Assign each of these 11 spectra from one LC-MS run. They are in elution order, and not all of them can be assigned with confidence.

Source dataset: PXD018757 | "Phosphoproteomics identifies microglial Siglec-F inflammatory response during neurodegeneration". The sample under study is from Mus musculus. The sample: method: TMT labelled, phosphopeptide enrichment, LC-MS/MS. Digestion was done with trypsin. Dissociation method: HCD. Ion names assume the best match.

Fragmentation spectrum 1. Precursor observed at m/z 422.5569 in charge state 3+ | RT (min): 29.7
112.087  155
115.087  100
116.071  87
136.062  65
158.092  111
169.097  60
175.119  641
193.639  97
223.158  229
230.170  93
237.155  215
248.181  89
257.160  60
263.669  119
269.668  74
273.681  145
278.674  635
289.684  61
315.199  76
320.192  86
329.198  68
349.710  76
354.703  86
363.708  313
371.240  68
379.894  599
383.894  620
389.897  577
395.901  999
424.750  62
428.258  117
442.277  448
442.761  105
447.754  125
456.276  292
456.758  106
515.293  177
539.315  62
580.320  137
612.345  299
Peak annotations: 175.12 = y1, 278.67 = b3-H3PO4++, 389.90 = precursor-H3PO4+++, 612.35 = y6, 456.28 = b2-NH3, 237.16 = b2++, 515.29 = y5, 112.09 = imm. R-NH3, 447.75 = b7-H3PO4++, 428.26 = y4, 158.09 = y1-NH3, 193.64 = b1++, 230.17 = intact tag, 371.24 = y3, 257.16 = y2-NH3
Assignment: (tmt)-RST(ph)PSGPVR
Certainty: 95%
Elemental formula: C47[13C]4H90N16[15N]O18P | Order not fixed by the main ion series: P7-V8

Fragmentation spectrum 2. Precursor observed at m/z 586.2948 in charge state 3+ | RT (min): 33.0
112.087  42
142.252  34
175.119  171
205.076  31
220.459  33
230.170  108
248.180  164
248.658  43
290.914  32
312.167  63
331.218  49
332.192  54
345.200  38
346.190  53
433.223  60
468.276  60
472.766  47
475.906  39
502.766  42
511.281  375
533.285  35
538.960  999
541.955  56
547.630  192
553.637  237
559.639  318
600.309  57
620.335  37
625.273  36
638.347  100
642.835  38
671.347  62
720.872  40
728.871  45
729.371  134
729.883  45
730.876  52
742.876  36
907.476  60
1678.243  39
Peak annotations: 511.28 = y10++, 553.64 = precursor-H3PO4+++, 175.12 = y1, 230.17 = intact tag, 638.35 = b4-H3PO4, 312.17 = y3-NH3, 671.35 = y7, 907.48 = y9-NH3, 468.28 = b2, 600.31 = y6, 331.22 = b1, 112.09 = imm. R-NH3, 502.77 = y10-NH3++
Assignment: (tmt)-THTS(ph)PPRAPSSPGR
Certainty: 80%
Also possible: (tmt)-THT(ph)SPPRAPSSPGR (10%)
The fragments leave the site open.
Protein: Hepatic and glial cell adhesion molecule (Hepacam, Q640R3)

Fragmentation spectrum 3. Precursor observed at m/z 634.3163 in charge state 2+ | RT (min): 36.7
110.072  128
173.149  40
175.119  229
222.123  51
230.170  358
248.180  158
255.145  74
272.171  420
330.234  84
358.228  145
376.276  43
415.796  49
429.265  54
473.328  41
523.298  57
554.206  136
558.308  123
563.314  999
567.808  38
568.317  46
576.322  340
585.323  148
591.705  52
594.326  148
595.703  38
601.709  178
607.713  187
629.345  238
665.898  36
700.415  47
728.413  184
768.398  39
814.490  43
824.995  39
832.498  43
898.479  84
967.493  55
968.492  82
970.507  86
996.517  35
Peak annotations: 272.17 = y2, 230.17 = intact tag, 629.35 = b4, 175.12 = y1, 728.41 = b5, 585.32 = precursor-H3PO4++, 358.23 = b1, 558.31 = b3, 898.48 = b7-H3PO4, 330.23 = a1, 255.15 = y2-NH3, 429.27 = b2, 700.42 = a5
Assignment: (tmt)-QAEAVTS(ph)PR
Certainty: 98%
Elemental formula: C47[13C]4H88N14[15N]O20P | Order not fixed by the main ion series: T6-S7

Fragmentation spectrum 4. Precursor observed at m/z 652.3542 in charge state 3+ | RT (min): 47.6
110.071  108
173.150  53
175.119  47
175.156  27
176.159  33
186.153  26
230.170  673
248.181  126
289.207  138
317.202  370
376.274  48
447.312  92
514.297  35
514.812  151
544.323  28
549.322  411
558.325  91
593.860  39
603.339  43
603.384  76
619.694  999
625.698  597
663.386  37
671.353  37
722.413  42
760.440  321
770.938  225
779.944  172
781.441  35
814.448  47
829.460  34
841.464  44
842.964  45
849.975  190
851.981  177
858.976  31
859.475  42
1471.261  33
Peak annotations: 619.69 = precursor-H3PO4+++, 230.17 = intact tag, 549.32 = b7-H3PO4++, 317.20 = b1, 760.44 = y5, 770.94 = y11-H3PO4++, 514.81 = b6++, 289.21 = a1, 447.31 = y2, 376.27 = y1, 722.41 = y10-H3PO4++, 593.86 = y7-H3PO4++, 663.39 = y4, 671.35 = b5, 829.46 = y6-H3PO4
Assignment: (tmt)-SPGEAK(tmt)S(ph)PSEAK(tmt)
Certainty: 99%
Elemental formula: C73[13C]12H143N17[15N]3O29P | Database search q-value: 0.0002 | Protein: Neurofilament heavy polypeptide (Nefh, P19246) | Order not fixed by the main ion series: P2-A5, S9-E10

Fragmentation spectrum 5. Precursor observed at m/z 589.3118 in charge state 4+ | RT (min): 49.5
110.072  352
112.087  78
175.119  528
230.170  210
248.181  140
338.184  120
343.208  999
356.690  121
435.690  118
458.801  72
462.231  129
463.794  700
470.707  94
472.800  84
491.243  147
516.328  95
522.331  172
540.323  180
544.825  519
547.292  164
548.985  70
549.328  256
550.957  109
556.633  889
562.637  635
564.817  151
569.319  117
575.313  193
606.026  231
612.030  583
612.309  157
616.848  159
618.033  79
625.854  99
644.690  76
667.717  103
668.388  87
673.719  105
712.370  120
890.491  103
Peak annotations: 343.21 = y3, 463.79 = b5-H3PO4++, 175.12 = y1, 230.17 = intact tag, 616.85 = y10-H3PO4++, 612.31 = y6, 564.82 = precursor-H3PO4++++, 112.09 = imm. R-NH3
Assignment: (tmt)-AANK(tmt)T(ph)PPK(tmt)S(ph)PGDPAR
Certainty: 90%
Elemental formula: C88[13C]12H169N24[15N]3O33P2 | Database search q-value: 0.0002 | Protein: Tubulin polymerization-promoting protein (Tppp, Q7TQD2) | Order not fixed by the main ion series: A1-S9, P10-D12, P13-A14

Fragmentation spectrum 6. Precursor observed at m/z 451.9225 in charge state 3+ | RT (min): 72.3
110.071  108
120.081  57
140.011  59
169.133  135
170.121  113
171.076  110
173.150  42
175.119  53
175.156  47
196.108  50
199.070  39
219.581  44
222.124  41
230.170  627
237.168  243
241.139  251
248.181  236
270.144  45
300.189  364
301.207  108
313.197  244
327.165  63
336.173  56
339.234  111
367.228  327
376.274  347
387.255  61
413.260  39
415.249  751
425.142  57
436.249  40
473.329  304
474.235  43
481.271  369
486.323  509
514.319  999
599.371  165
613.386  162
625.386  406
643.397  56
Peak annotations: 514.32 = b3, 415.25 = b2, 230.17 = intact tag, 486.32 = a3, 300.19 = int(VVT), 376.27 = y1, 473.33 = y2, 237.17 = y2++, 613.39 = b4, 301.21 = b1, 387.26 = a2, 643.40 = y4-H3PO4
Assignment: (tmt)-ANVVTS(ph)PK(tmt)
Certainty: 85%
Also possible: (tmt)-ANVVT(ph)SPK(tmt) (15%)
The fragments leave the site open.
Elemental formula: C51[13C]8H103N12[15N]2O19P | Order not fixed by the main ion series: T5-S6

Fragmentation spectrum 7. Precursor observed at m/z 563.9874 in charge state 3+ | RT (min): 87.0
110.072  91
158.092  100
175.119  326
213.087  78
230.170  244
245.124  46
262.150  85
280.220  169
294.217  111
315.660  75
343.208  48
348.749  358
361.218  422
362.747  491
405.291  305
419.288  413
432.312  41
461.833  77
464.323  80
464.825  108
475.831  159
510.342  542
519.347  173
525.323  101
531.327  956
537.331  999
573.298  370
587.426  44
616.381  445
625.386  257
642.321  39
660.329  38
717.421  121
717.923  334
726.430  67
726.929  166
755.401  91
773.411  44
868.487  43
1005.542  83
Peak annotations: 531.33 = precursor-H3PO4+++, 510.34 = b5-H3PO4++, 362.75 = b2++, 616.38 = b7-H3PO4++, 361.22 = y3, 419.29 = b3++, 573.30 = y5, 175.12 = y1, 230.17 = intact tag, 475.83 = b4++, 294.22 = b1++, 158.09 = y1-NH3, 755.40 = y7-H3PO4, 110.07 = imm. H, 262.15 = y2, 1005.54 = y9-H3PO4, 213.09 = int(PD), 343.21 = y3-H2O, 245.12 = y2-NH3, 587.43 = b1, 868.49 = y8-H3PO4, 642.32 = y6-H3PO4
Assignment: (tmt)-K(tmt)HLLS(ph)PDVSR
Certainty: 99%
Elemental formula: C66[13C]8H127N18[15N]2O22P | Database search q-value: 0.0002 | Protein: Voltage-dependent R-type calcium channel subunit alpha-1E (Cacna1e, Q61290) | Order not fixed by the main ion series: P6-D7

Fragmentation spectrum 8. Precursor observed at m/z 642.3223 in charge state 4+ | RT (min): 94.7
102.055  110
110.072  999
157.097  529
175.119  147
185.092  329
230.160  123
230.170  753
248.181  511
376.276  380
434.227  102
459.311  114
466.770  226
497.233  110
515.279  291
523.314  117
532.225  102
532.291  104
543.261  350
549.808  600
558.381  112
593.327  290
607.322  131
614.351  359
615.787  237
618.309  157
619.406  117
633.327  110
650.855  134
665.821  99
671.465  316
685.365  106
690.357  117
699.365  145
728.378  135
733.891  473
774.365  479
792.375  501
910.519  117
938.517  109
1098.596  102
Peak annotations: 230.17 = intact tag, 549.81 = y8-H3PO4++, 792.38 = b6, 774.37 = b6-H2O, 733.89 = y12-H3PO4++, 593.33 = y9-H3PO4++, 466.77 = y6++, 618.31 = b4, 175.12 = y1, 728.38 = b6-CH4SO, 619.41 = y3, 938.52 = b8-CH4SO, 685.37 = y11-H3PO4++, 1098.60 = y8-H3PO4, 434.23 = b2
Assignment: (tmt)-M(ox)GPSSSPIPSPSPS(ph)PTDSK(tmt)R
Certainty: 95%
Elemental formula: C100[13C]8H179N26[15N]2O39PS | Protein: Protein kinase C gamma type (Prkcg, P63318) | Order not fixed by the main ion series: M1-G2, P3-S4, P7-S14, P15-D17, S18-K19

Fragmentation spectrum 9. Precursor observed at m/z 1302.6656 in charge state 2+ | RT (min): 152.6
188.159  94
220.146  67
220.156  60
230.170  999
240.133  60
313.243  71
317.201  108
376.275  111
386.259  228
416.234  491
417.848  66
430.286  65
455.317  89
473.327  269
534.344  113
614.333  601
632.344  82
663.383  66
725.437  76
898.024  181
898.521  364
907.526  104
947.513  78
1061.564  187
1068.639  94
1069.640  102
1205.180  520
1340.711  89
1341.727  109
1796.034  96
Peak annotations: 230.17 = intact tag, 614.33 = b4-H3PO4, 898.52 = y13-H3PO4++ isotope, 1061.56 = y8, 898.02 = y13-H3PO4++, 534.34 = y3, 376.28 = y1, 317.20 = b1, 1069.64 = b6-H3PO4 isotope, 1068.64 = b6-H3PO4, 1340.71 = y11-H3PO4, 663.38 = y4, 430.29 = b2
Assignment: (tmt)-SLS(ph)DPK(tmt)PLS(ph)PTAEESAK(tmt)
Certainty: 95%
Elemental formula: C99[13C]12H187N22[15N]3O41P2 | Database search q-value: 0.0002 | Protein: Protein bassoon (Bsn, O88737) | Order not fixed by the main ion series: S3-S9, P10-E13, S15-A16

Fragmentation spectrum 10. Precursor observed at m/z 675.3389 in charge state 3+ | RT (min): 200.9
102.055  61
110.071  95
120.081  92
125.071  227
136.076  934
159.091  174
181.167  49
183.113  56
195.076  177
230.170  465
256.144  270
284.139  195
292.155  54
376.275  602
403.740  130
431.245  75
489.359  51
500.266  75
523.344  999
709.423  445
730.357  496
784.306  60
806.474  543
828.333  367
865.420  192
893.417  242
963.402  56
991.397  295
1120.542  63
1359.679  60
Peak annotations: 523.34 = y2, 136.08 = imm. Y, 376.28 = y1, 806.47 = y4, 730.36 = b5-H3PO4, 230.17 = intact tag, 709.42 = y3, 828.33 = b5, 991.40 = b6, 256.14 = int(PW-CO), 893.42 = b6-H3PO4, 284.14 = int(PW), 159.09 = imm. W, 403.74 = y4++, 120.08 = imm. F, 431.25 = b2, 500.27 = b3-H3PO4, 1120.54 = b8-H3PO4, 102.06 = imm. E, 963.40 = a6
Assignment: (tmt)-SNS(ph)TEYLNPWFK(tmt)
Certainty: 75%
Also possible: (tmt)-SNST(ph)EYLNPWFK(tmt) (20%)
The fragments leave the site open.

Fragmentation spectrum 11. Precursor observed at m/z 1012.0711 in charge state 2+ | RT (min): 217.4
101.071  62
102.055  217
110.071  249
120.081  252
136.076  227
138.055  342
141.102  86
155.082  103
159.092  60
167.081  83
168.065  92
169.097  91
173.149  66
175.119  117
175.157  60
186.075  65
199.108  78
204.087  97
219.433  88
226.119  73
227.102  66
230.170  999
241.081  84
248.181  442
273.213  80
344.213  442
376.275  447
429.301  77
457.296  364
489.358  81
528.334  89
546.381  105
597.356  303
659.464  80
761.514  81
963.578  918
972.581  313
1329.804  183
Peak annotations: 230.17 = intact tag, 376.28 = y1, 344.21 = b1, 457.30 = b2, 597.36 = b4-H3PO4, 102.06 = imm. E, 546.38 = y3, 528.33 = b3, 489.36 = y2, 659.46 = y4, 429.30 = a2
Assignment: (tmt)-NLAS(ph)PEGTLATLGLK(tmt)
Certainty: 95%
Elemental formula: C81[13C]8H154N19[15N]2O29P | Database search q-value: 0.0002 | Protein: DmX-like protein 2 (Dmxl2, Q8BPN8) | Order not fixed by the main ion series: S4-T11